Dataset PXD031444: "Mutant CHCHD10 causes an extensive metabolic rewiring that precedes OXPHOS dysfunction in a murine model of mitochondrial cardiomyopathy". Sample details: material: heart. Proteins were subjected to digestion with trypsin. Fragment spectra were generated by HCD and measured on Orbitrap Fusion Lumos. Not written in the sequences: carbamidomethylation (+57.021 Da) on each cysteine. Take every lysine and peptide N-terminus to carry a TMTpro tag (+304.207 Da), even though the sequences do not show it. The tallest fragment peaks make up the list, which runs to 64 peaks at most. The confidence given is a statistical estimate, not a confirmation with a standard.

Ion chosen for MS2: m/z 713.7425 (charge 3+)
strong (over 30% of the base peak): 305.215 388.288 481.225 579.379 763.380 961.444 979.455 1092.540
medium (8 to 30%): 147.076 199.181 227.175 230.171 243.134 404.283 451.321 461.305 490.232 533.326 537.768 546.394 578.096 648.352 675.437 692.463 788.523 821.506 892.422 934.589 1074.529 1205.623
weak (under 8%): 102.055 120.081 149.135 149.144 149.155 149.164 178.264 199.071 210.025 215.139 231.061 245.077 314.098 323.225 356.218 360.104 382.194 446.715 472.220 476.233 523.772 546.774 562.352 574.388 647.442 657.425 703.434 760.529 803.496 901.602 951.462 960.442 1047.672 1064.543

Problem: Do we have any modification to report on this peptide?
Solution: No.

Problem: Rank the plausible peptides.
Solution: VEDDESLLLELKQ
Probability: 99%

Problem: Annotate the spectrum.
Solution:
102.055  imm. E
147.076  y1
199.181  internal LL-CO
215.139  internal LE-CO
227.175  internal LL
231.061  internal DD
243.134  internal LE
245.077  internal ED
305.215  cleaved tag
356.218  internal LLE
360.104  internal EDD
404.283  b1
533.326  b2
546.394  internal LK
562.352  y2-NH3
579.379  y2
648.352  b3
675.437  y3-NH3
692.463  y3
763.380  b4
788.523  internal LELK
803.496  y4-H2O
821.506  y4
892.422  b5
934.589  y5
951.462  a6
961.444  b6-H2O
979.455  b6
1047.672  y6
1064.543  a7
1074.529  b7-H2O
1092.540  b7
1205.623  b8

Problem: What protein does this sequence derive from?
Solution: Caveolae-associated protein 4 (Cavin4, A2AMM0), residues 348 to 360.